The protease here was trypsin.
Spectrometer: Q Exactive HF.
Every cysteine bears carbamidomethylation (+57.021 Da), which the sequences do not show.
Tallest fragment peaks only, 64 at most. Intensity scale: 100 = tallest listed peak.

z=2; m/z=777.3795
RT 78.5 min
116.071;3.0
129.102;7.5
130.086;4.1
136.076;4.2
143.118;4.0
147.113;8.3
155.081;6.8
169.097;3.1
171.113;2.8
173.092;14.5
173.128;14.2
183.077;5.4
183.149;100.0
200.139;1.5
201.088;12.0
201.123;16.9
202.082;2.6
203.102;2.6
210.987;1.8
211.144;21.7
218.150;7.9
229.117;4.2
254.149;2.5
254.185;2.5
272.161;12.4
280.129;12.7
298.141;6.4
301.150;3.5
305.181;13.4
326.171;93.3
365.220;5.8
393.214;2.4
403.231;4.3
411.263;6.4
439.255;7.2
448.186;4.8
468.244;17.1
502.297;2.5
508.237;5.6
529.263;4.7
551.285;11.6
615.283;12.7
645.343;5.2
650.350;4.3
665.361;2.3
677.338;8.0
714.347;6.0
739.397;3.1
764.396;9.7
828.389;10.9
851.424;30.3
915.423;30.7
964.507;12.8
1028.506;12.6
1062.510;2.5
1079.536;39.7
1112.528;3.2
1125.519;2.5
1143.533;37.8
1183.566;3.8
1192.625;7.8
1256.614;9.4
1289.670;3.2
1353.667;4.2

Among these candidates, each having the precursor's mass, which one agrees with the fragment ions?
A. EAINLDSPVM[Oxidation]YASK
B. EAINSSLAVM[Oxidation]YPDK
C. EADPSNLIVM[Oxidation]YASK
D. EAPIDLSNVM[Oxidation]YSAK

The answer is D.

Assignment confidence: high, 99%
Interpreted peaks: 129.10 = y1-H2O; 130.09 = y1-NH3; 136.08 = imm(Y); 147.11 = y1; 173.09 = a2; 183.08 = b2-H2O; 200.14 = y2-H2O; 201.09 = b2; 201.12 = y2-NH3; 218.15 = y2; 280.13 = b3-H2O; 298.14 = b3; 301.15 = int(SNV); 305.18 = y3; 326.17 = int(PID); 393.21 = b4-H2O; 439.26 = int(PIDL); 448.19 = int(SNVM[Oxidation]); 468.24 = y4; 508.24 = b5-H2O; 551.29 = y5-CH4SO; 615.28 = y5; 645.34 = y12-CH4SO^2; 650.35 = y6-CH4SO; 677.34 = y12^2; 714.35 = y6; 764.40 = y7-CH4SO; 828.39 = y7; 851.42 = y8-CH4SO; 915.42 = y8; 964.51 = y9-CH4SO; 1028.51 = y9; 1079.54 = y10-CH4SO; 1125.52 = y10-H2O; 1143.53 = y10; 1192.63 = y11-CH4SO; 1256.61 = y11; 1289.67 = y12-CH4SO; 1353.67 = y12